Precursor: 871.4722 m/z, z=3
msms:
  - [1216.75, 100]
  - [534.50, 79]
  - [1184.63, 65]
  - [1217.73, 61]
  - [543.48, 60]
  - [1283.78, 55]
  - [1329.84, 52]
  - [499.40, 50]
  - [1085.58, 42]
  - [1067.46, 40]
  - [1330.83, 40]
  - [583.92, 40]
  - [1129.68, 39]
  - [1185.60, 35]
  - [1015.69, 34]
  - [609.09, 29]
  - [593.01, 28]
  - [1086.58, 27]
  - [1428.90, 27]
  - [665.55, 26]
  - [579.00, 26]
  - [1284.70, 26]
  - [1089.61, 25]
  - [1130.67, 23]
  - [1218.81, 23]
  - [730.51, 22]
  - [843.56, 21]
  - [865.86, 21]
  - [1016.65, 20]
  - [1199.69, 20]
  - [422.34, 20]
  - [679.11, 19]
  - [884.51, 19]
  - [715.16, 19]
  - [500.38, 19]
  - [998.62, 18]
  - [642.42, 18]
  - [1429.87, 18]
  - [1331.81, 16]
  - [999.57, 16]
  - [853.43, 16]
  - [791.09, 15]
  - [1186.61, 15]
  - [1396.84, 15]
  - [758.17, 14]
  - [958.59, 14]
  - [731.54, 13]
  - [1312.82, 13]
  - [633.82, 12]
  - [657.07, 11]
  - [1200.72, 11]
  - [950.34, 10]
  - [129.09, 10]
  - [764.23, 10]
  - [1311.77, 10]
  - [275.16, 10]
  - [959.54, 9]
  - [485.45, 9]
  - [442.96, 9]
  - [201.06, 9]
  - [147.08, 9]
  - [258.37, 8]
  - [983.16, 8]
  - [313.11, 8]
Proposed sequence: LEERGVAENSVVISNGDINLSLRK [confident]
Modifications: none; Theoretical neutral mass: 2611.3929 Da; Precursor mass error: +0.7 ppm; Intensity explained: 69%; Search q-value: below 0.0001; Protein: Coilin (COIL, P38432); Taxon: Homo sapiens
Identified fragments: y1 147.08, y6 730.51, y7 843.56, y7++ 422.34, y8 958.59, y9 1015.69, y10 1129.68, y11 1216.75, y11++ 609.09, y12 1329.84, y12++ 665.55, y13 1428.90, y13++ 715.16, b8 884.51, b8++ 442.96, b10 1085.58, b10++ 543.48, b11 1184.63, b11++ 593.01, b12 1283.78, b12++ 642.42, b13 1396.84, y1-H2O 129.09, y4-H2O 485.45, y11-NH3 1199.69, y12-H2O 1311.77, y12-NH3 1312.82, b9 or y9-NH3 998.62, precursor-H2O+++ 865.86, y6 13C 731.54, y8 13C 959.54, y9 13C 1016.65, b10 13C 1086.58, y10 13C 1130.67, b11 13C 1185.60, y11-NH3 13C 1200.72, y11 13C 1217.73, b12 13C 1284.70, y12 13C 1330.83, y13 13C 1429.87

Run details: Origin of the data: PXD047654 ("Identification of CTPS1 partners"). The biological material was derived from Homo sapiens. The study asks which proteins associate with the CTP synthetase CTPS1. GFP-tagged CTPS1 or GFP alone was stably expressed in CTPS1-knockout HEK293T cells and pulled down with anti-GFP beads for interactor identification by LC-MS/MS, with four independent samples per bait. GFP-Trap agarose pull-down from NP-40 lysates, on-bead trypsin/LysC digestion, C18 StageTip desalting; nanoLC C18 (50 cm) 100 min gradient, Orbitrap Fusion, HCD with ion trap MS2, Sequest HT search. Sample conditions: strain: HEK293T; material: cells; extract: GFP-Trap immunoprecipitate, on-bead tryptic digest. Proteins were subjected to digestion with trypsin. Instrument: Orbitrap Fusion (fragmentation by HCD). MS2 resolution: low (0.5 m/z tolerance).